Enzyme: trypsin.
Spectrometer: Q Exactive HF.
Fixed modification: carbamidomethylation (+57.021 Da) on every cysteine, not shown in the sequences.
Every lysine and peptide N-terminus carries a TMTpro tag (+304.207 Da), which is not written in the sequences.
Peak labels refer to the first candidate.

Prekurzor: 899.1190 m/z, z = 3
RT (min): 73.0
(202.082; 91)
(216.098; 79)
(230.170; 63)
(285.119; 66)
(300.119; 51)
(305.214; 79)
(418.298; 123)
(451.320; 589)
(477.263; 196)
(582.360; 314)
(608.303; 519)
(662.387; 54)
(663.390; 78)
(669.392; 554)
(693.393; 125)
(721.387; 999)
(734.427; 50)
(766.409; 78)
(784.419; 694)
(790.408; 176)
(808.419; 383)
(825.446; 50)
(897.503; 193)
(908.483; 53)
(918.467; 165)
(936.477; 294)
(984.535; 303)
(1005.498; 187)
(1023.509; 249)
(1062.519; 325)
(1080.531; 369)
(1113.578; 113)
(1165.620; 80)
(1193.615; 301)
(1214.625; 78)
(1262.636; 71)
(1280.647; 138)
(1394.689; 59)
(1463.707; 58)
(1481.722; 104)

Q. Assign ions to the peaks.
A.
451.320	y1 +K
582.360	y2 +M
669.392	y3 +S
784.419	y4 +D
897.503	y5 +L
984.535	y6 +S
1113.578	y7 +E
1214.625	y8 +T
477.263	b2 +GD
608.303	b3 +M
721.387	b4 +I
808.419	b5 +S
936.477	b6 +Q
1023.509	b7 +S
1080.531	b8 +G
1193.615	b9 +L
1280.647	b10 +S
1394.689	b11 +N
1481.722	b12 +S
766.409	y4-H2O
790.408	b5-H2O
918.467	b6-H2O
1005.498	b7-H2O
1062.519	b8-H2O
1262.636	b10-H2O
1463.707	b12-H2O
693.393	a4
908.483	a6
1165.620	a9
202.082	int SN
216.098	int SQ
305.214	intact tag

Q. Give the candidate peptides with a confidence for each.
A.
#1 GDMISQSGLSNSTESLDSMK, 0.99

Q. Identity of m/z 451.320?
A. That peak, m/z 451.320, is y1: the last residue (K), charge 1+.

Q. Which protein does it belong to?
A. Disks large-associated protein 1 (Dlgap1, P97836), residues 594 to 613.

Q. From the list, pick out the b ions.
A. b2, b3, b4, b5, b6, b7, b8, b9, b10, b11 and b12.